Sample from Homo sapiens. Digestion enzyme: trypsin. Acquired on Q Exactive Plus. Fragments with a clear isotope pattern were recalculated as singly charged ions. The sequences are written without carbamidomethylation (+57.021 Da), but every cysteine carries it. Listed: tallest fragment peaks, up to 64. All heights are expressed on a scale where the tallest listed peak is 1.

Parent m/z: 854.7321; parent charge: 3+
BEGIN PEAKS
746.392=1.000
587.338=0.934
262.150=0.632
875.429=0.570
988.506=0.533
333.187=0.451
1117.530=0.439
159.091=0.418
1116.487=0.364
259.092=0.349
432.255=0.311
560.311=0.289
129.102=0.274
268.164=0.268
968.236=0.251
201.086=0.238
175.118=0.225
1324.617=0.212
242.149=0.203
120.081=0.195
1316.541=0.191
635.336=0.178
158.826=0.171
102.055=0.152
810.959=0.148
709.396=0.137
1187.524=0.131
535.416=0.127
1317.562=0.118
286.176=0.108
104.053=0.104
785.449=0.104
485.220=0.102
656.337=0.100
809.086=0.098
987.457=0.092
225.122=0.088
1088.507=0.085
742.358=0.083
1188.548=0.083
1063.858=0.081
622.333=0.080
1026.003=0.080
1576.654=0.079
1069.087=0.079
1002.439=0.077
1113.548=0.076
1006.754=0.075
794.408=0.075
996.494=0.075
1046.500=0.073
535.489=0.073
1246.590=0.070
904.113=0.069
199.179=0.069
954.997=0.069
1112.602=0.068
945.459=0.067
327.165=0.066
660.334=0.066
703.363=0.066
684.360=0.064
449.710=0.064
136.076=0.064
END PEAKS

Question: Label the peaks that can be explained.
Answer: 746.392: y6, 262.150: y2, 875.429: y7, 988.506: y8, 333.187: y3, 159.091: Imm-W, 1116.487: b10, 259.092: internal EE, 432.255: y4, 560.311: y5, 201.086: internal AE, 175.118: y1, 102.055: Imm-E, 1187.524: b11, 104.053: Imm-M, 485.220: b9-H2O^2, 987.457: b9, 742.358: b6, 1246.590: y10, 449.710: b8-H2O^2

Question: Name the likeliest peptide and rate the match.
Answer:
#1 [Acetyl]-MDRPLSSSAEAEEELEWQVASR 99%